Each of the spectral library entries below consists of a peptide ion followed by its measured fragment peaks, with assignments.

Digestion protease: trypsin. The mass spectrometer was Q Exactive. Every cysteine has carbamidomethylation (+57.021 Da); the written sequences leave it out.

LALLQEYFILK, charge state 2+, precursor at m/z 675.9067
101.071 : 5 immonium Q
102.056 : 5 immonium E
120.081 : 83 immonium F
129.102 : 25 y1-H2O
130.087 : 9 y1-NH3
136.076 : 35 immonium Y
147.113 : 26 y1
157.134 : 57 a2
175.119 : 8
185.129 : 100 b2
199.180 : 19 internal LL-CO
217.134 : 10
221.127 : 7
227.176 : 5 internal LL
233.165 : 7
241.740 : 6
242.150 : 9 internal LQ
245.128 : 6
253.191 : 11
258.108 : 13 internal QE
260.198 : 11 y2
283.145 : 6 internal YF-CO
293.112 : 13 internal EY
298.211 : 27 b3
311.139 : 14 internal YF
371.188 : 7
373.280 : 16 y3
404.144 : 7
421.171 : 15 internal QEY
424.222 : 7 internal YFI
440.182 : 15 internal EYF
443.958 : 13
462.250 : 6 y7-NH3²⁺
520.349 : 9 y4
551.216 : 17
684.406 : 8
812.450 : 14 y6
813.463 : 9
886.770 : 8
923.482 : 13 y7-NH3
940.501 : 22 y7
Reliability: 99%

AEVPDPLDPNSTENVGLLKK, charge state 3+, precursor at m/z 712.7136
102.053 : 21
110.072 : 23
119.049 : 6
120.081 : 10
129.103 : 38 y1-H2O
130.087 : 7 y1-NH3
136.076 : 100
147.113 : 13 y1
155.082 : 8
173.093 : 44 a2
175.120 : 5
183.150 : 16
185.092 : 14
201.088 : 84 b2
211.144 : 8
212.103 : 9
213.087 : 33
226.084 : 3
233.129 : 23
242.187 : 4
251.150 : 4
253.094 : 19
255.109 : 4
261.124 : 16
262.139 : 11
265.119 : 4
275.208 : 8 y2
293.114 : 4
300.156 : 3 b3
310.141 : 4 internal PDP
326.172 : 52 internal EVP
374.207 : 10
399.200 : 31
441.198 : 8 internal EVPD
442.490 : 3
487.291 : 8
499.791 : 4
512.282 : 14
532.217 : 9
538.253 : 17 internal PDPLD
558.396 : 10 y5
605.275 : 4
615.255 : 7
625.370 : 18
633.272 : 18
704.341 : 22
732.336 : 52
734.329 : 4
738.454 : 19
771.504 : 4 y7
867.400 : 12
895.401 : 26
901.523 : 5
917.504 : 5
996.441 : 5
998.586 : 15
999.570 : 7
1023.467 : 3
1024.441 : 29
1088.618 : 9 y10
1138.480 : 30
1299.732 : 41 y12
1414.752 : 11 y13
1624.880 : 20 y15
Reliability: 99%

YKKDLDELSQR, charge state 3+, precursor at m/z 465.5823
101.071 : 5 immonium Q
101.108 : 5 immonium K
102.056 : 12 immonium E
105.067 : 4
110.072 : 7
116.071 : 5
119.050 : 8
121.085 : 9
129.103 : 100
130.086 : 18
136.076 : 99 immonium Y
147.045 : 5
147.113 : 26
155.118 : 3
158.965 : 4
169.097 : 6
171.114 : 4
175.120 : 43 y1
183.076 : 4
183.113 : 5 internal LS-H2O
187.108 : 4
200.140 : 14
201.124 : 6 internal LS
216.098 : 11 internal SQ
218.151 : 3
223.167 : 6
226.119 : 7
239.155 : 25
245.078 : 5 internal DE
286.151 : 9 y2-NH3
292.166 : 5 b2
295.185 : 6
303.179 : 9 y2
310.693 : 3
311.169 : 3
315.178 : 7
351.204 : 5
373.183 : 7 y3-NH3
390.211 : 86 y3
399.200 : 4
456.738 : 3
472.242 : 4 internal KDLD
485.288 : 3 y4-H2O
487.252 : 3
503.297 : 45 y4
535.288 : 3 b4
580.295 : 6
587.354 : 8
600.331 : 3
614.329 : 14 y5-H2O
630.285 : 4
632.339 : 27 y5
648.371 : 4 b5
672.298 : 13
684.382 : 3
703.405 : 15
729.378 : 4
743.369 : 3
747.358 : 11 y6
782.382 : 3
800.393 : 31
864.443 : 6 a7
892.432 : 3 b7
975.468 : 9 y8
Reliability: 99%

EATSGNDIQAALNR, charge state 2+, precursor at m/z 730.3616
113.665 : 11
155.082 : 23
171.077 : 15
173.092 : 21 a2
175.119 : 25 y1
183.077 : 21 b2-H2O
201.087 : 21 b2
247.578 : 11
287.099 : 19 internal GND
289.161 : 15 y2
329.383 : 15
372.873 : 14
402.248 : 26 y3
442.678 : 32
466.758 : 12
473.286 : 25 y4
503.408 : 13
544.320 : 66 y5
603.317 : 16
655.356 : 16 y6-NH3
672.373 : 100 y6
724.718 : 18
785.463 : 35 y7
818.811 : 16
900.480 : 40 y8
1014.539 : 20 y9
1059.064 : 19
1071.550 : 23 y10
1312.855 : 15
1333.699 : 23
Reliability: 99%